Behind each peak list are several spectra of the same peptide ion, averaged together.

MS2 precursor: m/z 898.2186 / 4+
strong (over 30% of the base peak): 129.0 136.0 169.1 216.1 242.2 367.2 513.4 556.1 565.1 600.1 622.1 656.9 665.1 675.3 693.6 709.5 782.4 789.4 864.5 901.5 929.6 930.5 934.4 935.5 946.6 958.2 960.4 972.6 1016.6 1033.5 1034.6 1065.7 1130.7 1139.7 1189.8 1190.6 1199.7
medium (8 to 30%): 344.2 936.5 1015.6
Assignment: VARDAVVAFKAALWFWMN[+0.9840]SVHGVVPQGFGATTR - low; or VARDAVVAFKAALWFWMNSVHGVVPQ[+0.9840]GFGATTR - very low
Protein: Endochitinase B (CHIB, P29023)
Assignments for the leading candidate: 513.4: b5, 565.1: b11(2+), 656.9: b13(2+), 693.6: b18(3+), 709.5: y7, 782.4: b8, 929.6: b9, 930.5: b9 M+1, 934.4: y9, 1015.6: y10-H2O, 1033.5: y10, 1139.7: y20(2+), 1189.8: y12, 1199.7: b12

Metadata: Species of origin: Zea mays. For these spectra the fragmentation method was HCD. The fragment scans are low resolution (about ±0.5 m/z).